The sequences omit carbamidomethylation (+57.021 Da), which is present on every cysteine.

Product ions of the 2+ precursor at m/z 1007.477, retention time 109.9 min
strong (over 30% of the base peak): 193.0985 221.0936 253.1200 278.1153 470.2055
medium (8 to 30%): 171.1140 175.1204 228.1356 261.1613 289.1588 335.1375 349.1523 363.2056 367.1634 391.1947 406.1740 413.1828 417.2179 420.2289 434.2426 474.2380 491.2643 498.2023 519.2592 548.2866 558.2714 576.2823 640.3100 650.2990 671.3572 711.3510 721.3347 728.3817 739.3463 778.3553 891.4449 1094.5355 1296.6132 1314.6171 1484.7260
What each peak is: b2 = 171.1140; b3 = 228.1356; y2 = 253.1200; int GYG = 278.1153; int GYGG = 335.1375; y4-18 = 349.1523; y4 = 367.1634; a6 = 491.2643; b6 = 519.2592; a7 = 548.2866; b7-18 = 558.2714; b7 = 576.2823; b8-18 = 671.3572; b9-18 = 728.3817; b10-18 = 891.4449; b13 = 1094.5355; b15-18 = 1296.6132; b15 = 1314.6171; b17 = 1484.7260
Proposed peptide: GIGYAGGLGYGAGYGLGYGGYA
Estimated confidence: probable, 90%
Modified residues: none; Explained intensity: 48%; Bond coverage: 9 of 21; Termini: one end was not made by the enzyme; Order taken from the database: G1-I2, Y4-G6, L8-G13, Y14-G15, L16-G17, Y21-A22

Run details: The sample under study is from Bombyx mori. The sample: material: whole animal; time: egg, freshly laid (white); stage: egg. Digestion protease: trypsin. The measurements used Orbitrap Exploris 480 as the mass spectrometer and HCD for fragmentation.